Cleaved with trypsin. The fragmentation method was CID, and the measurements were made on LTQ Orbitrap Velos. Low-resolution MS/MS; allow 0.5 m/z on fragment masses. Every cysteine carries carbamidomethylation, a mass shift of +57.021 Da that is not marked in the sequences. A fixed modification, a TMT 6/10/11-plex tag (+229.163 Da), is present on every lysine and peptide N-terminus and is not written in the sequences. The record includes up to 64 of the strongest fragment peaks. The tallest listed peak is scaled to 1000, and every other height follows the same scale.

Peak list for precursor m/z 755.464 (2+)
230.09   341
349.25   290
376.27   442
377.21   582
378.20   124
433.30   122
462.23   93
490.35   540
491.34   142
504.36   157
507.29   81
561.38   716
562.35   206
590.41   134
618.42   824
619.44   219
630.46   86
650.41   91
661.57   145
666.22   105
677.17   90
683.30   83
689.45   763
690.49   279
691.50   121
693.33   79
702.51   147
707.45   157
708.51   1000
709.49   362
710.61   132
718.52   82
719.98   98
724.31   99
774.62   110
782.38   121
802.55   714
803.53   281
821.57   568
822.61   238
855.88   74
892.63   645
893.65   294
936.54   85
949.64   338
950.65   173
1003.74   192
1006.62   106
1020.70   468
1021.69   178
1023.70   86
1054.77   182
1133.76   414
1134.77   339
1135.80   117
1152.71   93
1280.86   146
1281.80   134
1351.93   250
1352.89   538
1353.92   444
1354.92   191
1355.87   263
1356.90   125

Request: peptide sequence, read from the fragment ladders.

The uncharged mass of the precursor at m/z 755.464 (2+) is 1508.913 Da.

y ions in order from the C-terminus, measured from water plus a proton (19.018):
y1 376.27: +357.25 = K(+229.16)
y2 504.36: +128.09 = Q
y3 561.38: +57.02 = G
y4 708.51: +147.13 = F
y5 821.57: +113.06 = L/I
y6 892.63: +71.06 = A
y7 1020.70: +128.07 = Q
y8 1133.76: +113.06 = L/I
What is left from the last y ion to MH+: 376.16 = F with the terminal +229.16

b series, N-terminal end first, starting from the mass of a proton (1.007):
b1 377.21: +376.20 = F with the terminal +229.16
b2 490.35: +113.14 = L/I
b3 618.42: +128.07 = Q
b4 689.45: +71.03 = A
b5 802.55: +113.10 = L/I
b6 949.64: +147.09 = F
b7 1006.62: +56.98 = G
End of the b ladder to MH+ - H2O: 485.29 = maybe K(+229.16) + Q; order not shown

The match is FLQALFGQK (calculated mass 1508.912 Da). Telling L from I takes more than these masses.

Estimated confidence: 0.99
Assignments:
* 349.25 = a1
* 376.27 = y1
* 377.21 = b1
* 378.20 = b1 M+1
* 490.35 = b2
* 491.34 = b2 M+1
* 504.36 = y2
* 561.38 = y3
* 562.35 = y3 M+1
* 590.41 = a3
* 618.42 = b3
* 619.44 = b3 M+1
* 689.45 = b4
* 690.49 = b4 M+1
* 708.51 = y4
* 709.49 = y4 M+1
* 802.55 = b5
* 803.53 = b5 M+1
* 821.57 = y5
* 822.61 = y5 M+1
* 892.63 = y6
* 893.65 = y6 M+1
* 949.64 = b6
* 950.65 = b6 M+1
* 1006.62 = b7
* 1020.70 = y7
* 1021.69 = y7 M+1
* 1133.76 = y8